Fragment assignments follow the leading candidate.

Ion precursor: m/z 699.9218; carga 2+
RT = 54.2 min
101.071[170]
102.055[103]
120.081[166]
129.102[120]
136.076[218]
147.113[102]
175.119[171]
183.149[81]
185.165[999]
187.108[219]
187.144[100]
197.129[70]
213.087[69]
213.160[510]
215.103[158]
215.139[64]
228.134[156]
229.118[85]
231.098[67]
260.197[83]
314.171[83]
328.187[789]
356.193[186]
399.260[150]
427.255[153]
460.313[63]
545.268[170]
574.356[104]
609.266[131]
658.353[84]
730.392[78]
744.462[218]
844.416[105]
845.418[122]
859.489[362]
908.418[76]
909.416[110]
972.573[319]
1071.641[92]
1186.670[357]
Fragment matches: {"y1 +K": 147.11, "y2 +I": 260.20, "y4 +SL": 460.31, "y5 +N": 574.36, "y7 +GI": 744.46, "y8 +D": 859.49, "y9 +I": 972.57, "y10 +V": 1071.64, "y11 +D": 1186.67, "b2 +IV": 213.16, "b3 +D": 328.19, "b4 +V": 427.26, "y1-H2O": 129.10, "a2": 185.17, "a4": 399.26, "int. VD-CO": 187.11, "int. VD": 215.10, "int. IN": 228.13, "int. ID": 229.12, "int. VDV": 314.17}
Hits:
1) IVDVIDGINSLIK - 90%
Modified residues: none; Chemical formula: C63H111N15O20; Protein's organism: Acetivibrio thermocellus; Measured neutral mass: 1397.829 Da

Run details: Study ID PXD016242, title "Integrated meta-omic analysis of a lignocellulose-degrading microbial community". Sample conditions: organism: SEM1b microbial consortium (Ruminiclostridium thermocellum, Coprothermobacter proteolyticus, Methanothermobacter thermautotrophicus and others); material: cells from culture; medium: spruce cellulose medium; time: 38 h. Proteins were cut into peptides with trypsin. The instrument was Q Exactive, and the fragmentation method was HCD.